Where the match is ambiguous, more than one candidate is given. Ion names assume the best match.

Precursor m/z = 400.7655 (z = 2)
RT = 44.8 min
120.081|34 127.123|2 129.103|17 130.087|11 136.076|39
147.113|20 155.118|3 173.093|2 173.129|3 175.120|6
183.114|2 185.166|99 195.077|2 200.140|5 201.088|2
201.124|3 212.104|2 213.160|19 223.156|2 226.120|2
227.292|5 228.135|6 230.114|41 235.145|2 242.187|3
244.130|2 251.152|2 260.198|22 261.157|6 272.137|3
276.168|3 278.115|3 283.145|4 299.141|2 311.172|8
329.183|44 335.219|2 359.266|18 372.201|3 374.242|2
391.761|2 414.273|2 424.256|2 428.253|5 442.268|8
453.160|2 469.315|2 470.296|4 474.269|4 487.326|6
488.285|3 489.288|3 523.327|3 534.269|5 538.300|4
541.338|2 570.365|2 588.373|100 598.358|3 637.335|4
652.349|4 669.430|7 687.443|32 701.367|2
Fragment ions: 129.103 [y_1-H2O], 130.087 [y_1-NH3], 147.113 [y_1], 173.129 [internal VT-CO], 183.114 [internal VT-H2O], 185.166 [a_2], 200.140 [internal QV-CO], 201.124 [internal VT], 212.104 [internal TQ-H2O], 213.160 [b_2], 228.135 [internal QV], 230.114 [internal TQ], 242.187 [y_2-H2O], 260.198 [y_2], 311.172 [internal VTQ-H2O], 329.183 [internal VTQ], 335.219 [y_6-H2O++], 359.266 [y_3], 391.761 [precursor-H2O++], 414.273 [a_4], 424.256 [b_4-H2O], 428.253 [internal VTQV], 442.268 [b_4], 469.315 [y_4-H2O], 470.296 [y_4-NH3], 487.326 [y_4], 523.327 [b_5-H2O], 541.338 [b_5], 570.365 [y_5-H2O], 588.373 [y_5], 669.430 [y_6-H2O], 687.443 [y_6]
Proposed peptide: LVTQVLK (99%)
Molecular formula: C37H69N9O10; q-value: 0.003; Residues whose order the peaks leave open: none

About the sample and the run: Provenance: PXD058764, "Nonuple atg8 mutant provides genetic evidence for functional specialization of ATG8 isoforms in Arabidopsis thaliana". Organism: Arabidopsis thaliana. The sample: strain: Col-0; material: seedlings, 7-day-old; extract: streptavidin pull-down of biotinylated proteins, on-bead trypsin digest. Proteins were subjected to digestion with trypsin. Fragmentation was carried out by HCD, with Orbitrap Exploris 480 as the instrument.